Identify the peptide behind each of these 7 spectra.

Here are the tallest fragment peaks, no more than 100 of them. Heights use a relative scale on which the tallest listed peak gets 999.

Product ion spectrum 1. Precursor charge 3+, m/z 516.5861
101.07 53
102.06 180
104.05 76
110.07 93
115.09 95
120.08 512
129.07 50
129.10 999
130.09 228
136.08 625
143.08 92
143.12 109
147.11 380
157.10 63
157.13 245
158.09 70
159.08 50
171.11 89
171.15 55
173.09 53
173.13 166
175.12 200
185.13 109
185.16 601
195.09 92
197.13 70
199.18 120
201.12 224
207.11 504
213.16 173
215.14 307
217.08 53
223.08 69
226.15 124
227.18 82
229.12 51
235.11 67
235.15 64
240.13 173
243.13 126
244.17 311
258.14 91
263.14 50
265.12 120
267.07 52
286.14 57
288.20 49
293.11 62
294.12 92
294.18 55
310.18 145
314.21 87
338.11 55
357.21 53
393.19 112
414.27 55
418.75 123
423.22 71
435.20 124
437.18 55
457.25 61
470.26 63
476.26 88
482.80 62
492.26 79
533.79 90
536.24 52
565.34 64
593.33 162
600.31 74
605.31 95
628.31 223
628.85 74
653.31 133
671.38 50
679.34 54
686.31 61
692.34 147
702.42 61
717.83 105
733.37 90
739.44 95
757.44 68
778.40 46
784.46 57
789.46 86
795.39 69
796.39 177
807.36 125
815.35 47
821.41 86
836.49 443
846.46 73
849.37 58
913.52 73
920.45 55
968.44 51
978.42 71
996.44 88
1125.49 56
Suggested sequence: LDRNEIDSGLMER
How sure: strong
Modifications: none | Explained intensity: 13%
Fragment annotation:
- 102.06: imm(E)
- 104.05: imm(M)
- 158.09: y1-NH3+
- 175.12: y1+
- 201.12: a2+
- 229.12: b2+
- 435.20: y3+
- 600.31: a5+
- 605.31: y5+
- 628.31: b5+
- 692.34: y6+
- 717.83: y12++
- 807.36: y7+
- 920.45: y8+

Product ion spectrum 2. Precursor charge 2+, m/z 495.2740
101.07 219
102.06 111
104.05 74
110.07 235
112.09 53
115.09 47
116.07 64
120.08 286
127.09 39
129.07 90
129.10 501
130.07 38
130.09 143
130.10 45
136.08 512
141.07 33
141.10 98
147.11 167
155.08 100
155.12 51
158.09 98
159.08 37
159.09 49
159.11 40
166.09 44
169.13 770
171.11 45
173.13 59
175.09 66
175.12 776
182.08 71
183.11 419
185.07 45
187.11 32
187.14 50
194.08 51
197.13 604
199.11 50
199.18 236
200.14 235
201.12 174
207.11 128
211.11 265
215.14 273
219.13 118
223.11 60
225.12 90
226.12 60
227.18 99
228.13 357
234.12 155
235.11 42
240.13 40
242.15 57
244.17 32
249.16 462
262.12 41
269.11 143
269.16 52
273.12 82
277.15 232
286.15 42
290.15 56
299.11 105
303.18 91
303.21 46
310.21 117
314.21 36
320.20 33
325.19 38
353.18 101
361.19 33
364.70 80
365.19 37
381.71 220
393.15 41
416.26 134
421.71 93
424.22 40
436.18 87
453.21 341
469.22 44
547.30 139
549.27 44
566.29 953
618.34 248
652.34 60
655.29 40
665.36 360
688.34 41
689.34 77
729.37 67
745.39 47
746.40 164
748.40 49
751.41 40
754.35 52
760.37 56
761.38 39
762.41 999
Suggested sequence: LNPVIYDR
How sure: very strong
Modifications: none | Explained intensity: 38%
Fragment annotation:
- 112.09: imm(R-NH3)
- 136.08: imm(Y)
- 158.09: y1-NH3+
- 175.12: y1+
- 200.14: a2+
- 211.11: b2-NH3+
- 228.13: b2+
- 273.12: y2-NH3+
- 290.15: y2+
- 310.21: internal PVI
- 325.19: b3+
- 381.71: y6++
- 436.18: y3-NH3+
- 453.21: y3+
- 549.27: y4-NH3+
- 566.29: y4+
- 665.36: y5+
- 745.39: y6-NH3+
- 762.41: y6+

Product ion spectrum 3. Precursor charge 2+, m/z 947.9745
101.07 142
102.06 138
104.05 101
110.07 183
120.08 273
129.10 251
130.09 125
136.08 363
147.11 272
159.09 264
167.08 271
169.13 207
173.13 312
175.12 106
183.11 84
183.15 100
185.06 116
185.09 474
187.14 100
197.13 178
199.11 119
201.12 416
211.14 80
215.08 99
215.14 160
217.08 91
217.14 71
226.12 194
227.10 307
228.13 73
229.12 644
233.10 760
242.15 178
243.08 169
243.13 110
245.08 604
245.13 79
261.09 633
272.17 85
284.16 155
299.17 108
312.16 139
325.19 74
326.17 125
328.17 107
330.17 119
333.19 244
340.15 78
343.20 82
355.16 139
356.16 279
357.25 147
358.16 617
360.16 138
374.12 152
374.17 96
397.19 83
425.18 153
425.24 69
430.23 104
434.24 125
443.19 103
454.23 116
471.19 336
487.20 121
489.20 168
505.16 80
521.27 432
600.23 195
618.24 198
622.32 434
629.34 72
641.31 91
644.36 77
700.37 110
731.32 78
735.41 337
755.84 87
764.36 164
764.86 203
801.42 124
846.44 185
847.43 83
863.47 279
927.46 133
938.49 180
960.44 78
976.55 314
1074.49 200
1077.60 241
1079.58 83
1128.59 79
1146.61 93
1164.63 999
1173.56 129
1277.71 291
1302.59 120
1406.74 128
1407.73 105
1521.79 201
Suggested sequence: EMLDEISTLQLTSTWK
How sure: very strong
Modifications: none | Explained intensity: 65%
Fragment annotation:
- 101.07: imm(Q)
- 102.06: a1+
- 104.05: imm(M)
- 129.10: y1-H2O+
- 130.09: y1-NH3+
- 147.11: y1+
- 159.09: imm(W)
- 173.13: internal IS-CO
- 183.11: internal IS-H2O
- 187.14: internal TL-CO
- 197.13: internal TL-H2O
- 201.12: internal IS
- 215.14: internal TL
- 217.08: internal DE-CO
- 217.14: internal ML-CO
- 229.12: internal LD
- 233.10: a2+
- 242.15: internal LQ
- 243.08: b2-H2O+
- 243.13: internal EI
- 245.08: internal DE
- 245.13: internal ML
- 261.09: b2+
- 312.16: internal EIS-H2O
- 325.19: internal TLQ-H2O
- 330.17: internal EIS
- 333.19: y2+
- 340.15: internal LDE-H2O
- 343.20: internal TLQ
- 356.16: b3-H2O+
- 358.16: internal LDE
- 360.16: internal MLD
- 374.17: b3+
- 430.23: internal STLQ
- 434.24: y3+
- 471.19: b4-H2O+
- 489.20: b4+
- 521.27: y4+
- 600.23: b5-H2O+
- 618.24: b5+
- 622.32: y5+
- 731.32: b6+
- 735.41: y6+
- 846.44: y7-NH3+
- 863.47: y7+
- 976.55: y8+
- 1077.60: y9+
- 1146.61: y10-H2O+
- 1164.63: y10+
- 1277.71: y11+
- 1406.74: y12+
- 1521.79: y13+

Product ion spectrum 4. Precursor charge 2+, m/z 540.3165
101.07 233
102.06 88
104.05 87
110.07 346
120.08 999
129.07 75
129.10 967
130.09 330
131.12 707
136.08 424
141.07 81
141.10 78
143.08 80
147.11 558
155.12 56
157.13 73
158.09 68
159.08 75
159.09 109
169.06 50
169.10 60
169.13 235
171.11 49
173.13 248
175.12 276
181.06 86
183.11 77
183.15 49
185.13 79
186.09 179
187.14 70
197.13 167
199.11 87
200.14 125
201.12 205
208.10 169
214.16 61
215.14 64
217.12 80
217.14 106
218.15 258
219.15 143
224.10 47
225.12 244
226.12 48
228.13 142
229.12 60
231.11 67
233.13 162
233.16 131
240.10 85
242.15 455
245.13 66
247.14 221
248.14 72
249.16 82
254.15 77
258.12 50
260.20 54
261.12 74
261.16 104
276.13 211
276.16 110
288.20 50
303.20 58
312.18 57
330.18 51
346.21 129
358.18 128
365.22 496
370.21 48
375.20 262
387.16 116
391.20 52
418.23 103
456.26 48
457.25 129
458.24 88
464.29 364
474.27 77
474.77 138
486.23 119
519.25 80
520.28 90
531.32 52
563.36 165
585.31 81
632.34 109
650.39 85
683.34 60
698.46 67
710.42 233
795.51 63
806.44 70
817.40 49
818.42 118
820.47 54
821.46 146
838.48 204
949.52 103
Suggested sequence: LQQFVVFAK
How sure: very strong
Modifications: none | Explained intensity: 44%
Fragment annotation:
- 101.07: imm(Q)
- 120.08: imm(F)
- 129.10: y1-H2O+
- 130.09: y1-NH3+
- 147.11: y1+
- 200.14: y2-H2O+
- 201.12: y2-NH3+
- 214.16: a2+
- 218.15: y2+
- 225.12: b2-NH3+
- 242.15: b2+
- 346.21: internal FVV
- 365.22: y3+
- 370.21: b3+
- 375.20: internal QFV
- 464.29: y4+
- 474.27: internal QFVV
- 563.36: y5+
- 710.42: y6+
- 821.46: y7-NH3+
- 838.48: y7+
- 949.52: y8-NH3+

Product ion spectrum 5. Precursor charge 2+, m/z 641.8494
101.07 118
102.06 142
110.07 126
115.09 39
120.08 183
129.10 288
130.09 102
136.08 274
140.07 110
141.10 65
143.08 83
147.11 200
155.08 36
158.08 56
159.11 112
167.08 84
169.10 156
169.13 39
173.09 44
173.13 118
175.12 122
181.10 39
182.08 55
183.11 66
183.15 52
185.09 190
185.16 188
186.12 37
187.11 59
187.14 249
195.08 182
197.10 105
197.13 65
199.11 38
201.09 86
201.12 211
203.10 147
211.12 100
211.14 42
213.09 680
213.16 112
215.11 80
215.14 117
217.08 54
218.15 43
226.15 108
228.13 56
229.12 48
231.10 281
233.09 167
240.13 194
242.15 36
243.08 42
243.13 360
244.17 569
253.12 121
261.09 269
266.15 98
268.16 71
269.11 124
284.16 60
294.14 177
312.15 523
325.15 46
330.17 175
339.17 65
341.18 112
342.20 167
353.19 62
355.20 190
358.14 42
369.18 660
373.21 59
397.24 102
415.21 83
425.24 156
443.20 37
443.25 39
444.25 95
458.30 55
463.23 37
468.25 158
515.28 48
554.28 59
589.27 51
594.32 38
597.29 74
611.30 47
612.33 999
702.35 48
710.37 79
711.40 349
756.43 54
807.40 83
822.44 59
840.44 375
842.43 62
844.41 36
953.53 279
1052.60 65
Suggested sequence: ETVLEVPAAEPK
How sure: very strong
Modifications: none | Explained intensity: 64%
Fragment annotation:
- 102.06: a1+
- 115.09: internal AA-CO
- 129.10: y1-H2O+
- 130.09: y1-NH3+
- 141.10: internal PA-CO
- 143.08: internal AA
- 147.11: y1+
- 169.10: internal PA
- 169.13: internal VP-CO
- 173.09: internal AE-CO
- 173.13: internal TV-CO
- 183.11: internal TV-H2O
- 185.16: internal VL-CO
- 197.13: internal VP
- 201.09: internal AE
- 201.12: internal TV
- 203.10: a2+
- 213.09: b2-H2O+
- 213.16: internal VL
- 215.14: internal LE-CO
- 226.15: y2-H2O+
- 229.12: internal EV
- 231.10: b2+
- 240.13: internal PAA
- 243.13: internal LE
- 244.17: y2+
- 268.16: internal VPA
- 312.15: b3-H2O+
- 330.17: b3+
- 342.20: internal VLE
- 355.20: y3-H2O+
- 369.18: internal PAAE
- 373.21: y3+
- 425.24: b4-H2O+
- 443.25: b4+
- 444.25: y4+
- 515.28: y5+
- 554.28: b5-H2O+
- 594.32: y6-H2O+
- 612.33: y6+
- 711.40: y7+
- 822.44: y8-H2O+
- 840.44: y8+
- 953.53: y9+
- 1052.60: y10+

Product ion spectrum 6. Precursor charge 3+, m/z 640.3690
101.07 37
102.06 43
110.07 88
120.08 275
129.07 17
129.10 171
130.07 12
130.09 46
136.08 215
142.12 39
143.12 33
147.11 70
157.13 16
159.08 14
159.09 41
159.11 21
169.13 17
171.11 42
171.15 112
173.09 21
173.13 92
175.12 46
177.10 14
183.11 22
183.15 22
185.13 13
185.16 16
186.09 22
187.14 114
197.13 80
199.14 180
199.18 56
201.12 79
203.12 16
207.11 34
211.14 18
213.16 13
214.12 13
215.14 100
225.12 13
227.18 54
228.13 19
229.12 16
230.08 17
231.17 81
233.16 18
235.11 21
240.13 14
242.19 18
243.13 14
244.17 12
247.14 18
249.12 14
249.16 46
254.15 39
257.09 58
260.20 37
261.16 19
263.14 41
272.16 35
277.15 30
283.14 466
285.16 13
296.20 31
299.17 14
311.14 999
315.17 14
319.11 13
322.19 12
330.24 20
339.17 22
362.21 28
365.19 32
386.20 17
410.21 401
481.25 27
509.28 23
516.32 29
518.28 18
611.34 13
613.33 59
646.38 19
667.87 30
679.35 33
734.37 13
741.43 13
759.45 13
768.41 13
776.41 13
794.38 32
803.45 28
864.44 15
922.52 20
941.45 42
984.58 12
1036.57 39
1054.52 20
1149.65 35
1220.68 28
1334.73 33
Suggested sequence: ITVATVNALNYLKEELK
How sure: very strong
Modifications: none | Explained intensity: 21%
Fragment annotation:
- 102.06: imm(E)
- 129.10: y1-H2O+
- 130.09: y1-NH3+
- 136.08: imm(Y)
- 147.11: y1+
- 187.14: a2+
- 197.13: b2-H2O+
- 215.14: b2+
- 242.19: y2-H2O+
- 260.20: y2+
- 296.20: b3-H2O+
- 518.28: y4+
- 646.38: y5+
- 667.87: y11++
- 803.45: y14++
- 922.52: y7+
- 1036.57: y8+
- 1149.65: y9+
- 1220.68: y10+
- 1334.73: y11+

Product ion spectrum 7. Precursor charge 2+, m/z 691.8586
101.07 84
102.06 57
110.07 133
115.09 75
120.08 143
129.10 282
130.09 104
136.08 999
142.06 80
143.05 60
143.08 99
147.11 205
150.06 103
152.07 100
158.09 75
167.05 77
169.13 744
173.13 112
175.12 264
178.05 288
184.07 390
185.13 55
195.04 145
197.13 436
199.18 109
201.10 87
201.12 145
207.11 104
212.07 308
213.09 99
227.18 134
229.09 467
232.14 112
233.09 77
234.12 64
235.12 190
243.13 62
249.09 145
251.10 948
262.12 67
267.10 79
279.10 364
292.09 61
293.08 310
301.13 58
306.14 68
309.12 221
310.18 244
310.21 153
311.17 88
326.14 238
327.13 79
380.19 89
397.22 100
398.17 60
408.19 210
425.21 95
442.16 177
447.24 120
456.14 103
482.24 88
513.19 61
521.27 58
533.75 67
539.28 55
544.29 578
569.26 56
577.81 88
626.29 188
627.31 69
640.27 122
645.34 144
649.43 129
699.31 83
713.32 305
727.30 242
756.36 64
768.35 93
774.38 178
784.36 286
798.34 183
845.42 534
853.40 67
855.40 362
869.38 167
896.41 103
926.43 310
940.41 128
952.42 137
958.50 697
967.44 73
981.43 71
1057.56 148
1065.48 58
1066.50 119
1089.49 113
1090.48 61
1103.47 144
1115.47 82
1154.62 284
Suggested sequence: NNPVLAETPHYK
How sure: very strong
Modifications: none | Explained intensity: 37%
Fragment annotation:
- 102.06: imm(E)
- 110.07: imm(H)
- 129.10: y1-H2O+
- 130.09: y1-NH3+
- 136.08: imm(Y)
- 147.11: y1+
- 201.10: a2+
- 212.07: b2-NH3+
- 229.09: b2+
- 309.12: b3-NH3+
- 310.18: y2+
- 310.21: internal PVL
- 326.14: b3+
- 397.22: a4+
- 408.19: b4-NH3+
- 425.21: b4+
- 521.27: b5-NH3+
- 544.29: y4+
- 577.81: y10++
- 645.34: y5+
- 756.36: y6-H2O+
- 774.38: y6+
- 845.42: y7+
- 958.50: y8+
- 1057.56: y9+
- 1154.62: y10+

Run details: This one is from Drosophila melanogaster. Cleaved with trypsin. Peptides were fragmented with HCD and the spectra were recorded on Q Exactive.